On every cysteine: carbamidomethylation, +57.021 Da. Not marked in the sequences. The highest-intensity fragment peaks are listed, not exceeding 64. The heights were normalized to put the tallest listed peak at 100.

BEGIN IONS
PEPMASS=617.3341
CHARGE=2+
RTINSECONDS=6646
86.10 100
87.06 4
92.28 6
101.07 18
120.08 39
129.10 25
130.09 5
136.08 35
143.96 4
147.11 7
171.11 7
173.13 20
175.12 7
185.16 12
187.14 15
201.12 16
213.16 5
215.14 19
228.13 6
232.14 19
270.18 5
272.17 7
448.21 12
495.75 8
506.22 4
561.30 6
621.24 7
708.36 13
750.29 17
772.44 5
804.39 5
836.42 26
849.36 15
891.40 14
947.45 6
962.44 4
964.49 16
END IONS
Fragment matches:
175.12	y1
232.14	y2
448.21	y4
561.30	y5
708.36	y6
836.42	y8
964.49	y9
171.11	b2
270.18	b3
947.45	y9-17
187.14	internal IT-28
215.14	internal IT
228.13	internal VQ
86.10	imm(L/I)
101.07	imm(Q)
120.08	imm(F)
Sequence: LGVQGAFITDGR [99%]
Mods: none
Elemental formula: C54H88N16O17
Calculated monoisotopic mass: 1232.6513 Da
Mass error: +1.9 ppm
Intensity explained: 58%
Precursor neutral mass: 1232.654 Da
Likely interfering peptide: GGCKPDLYLVEDDSER (3+), giving y4 506.22, y5 621.24, y6 750.29, y7 849.36, b8 891.40, y8 962.44

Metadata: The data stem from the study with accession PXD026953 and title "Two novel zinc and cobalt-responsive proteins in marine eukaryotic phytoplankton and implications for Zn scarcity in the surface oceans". Recorded for this sample: organism: Thalassiosira pseudonana; strain: CCMP1335; material: whole cells; treatment: zinc added (no cobalt); time: log phase; medium: EDTA-buffered trace metal seawater medium. Protease used: trypsin. For these measurements the instrument was Q Exactive.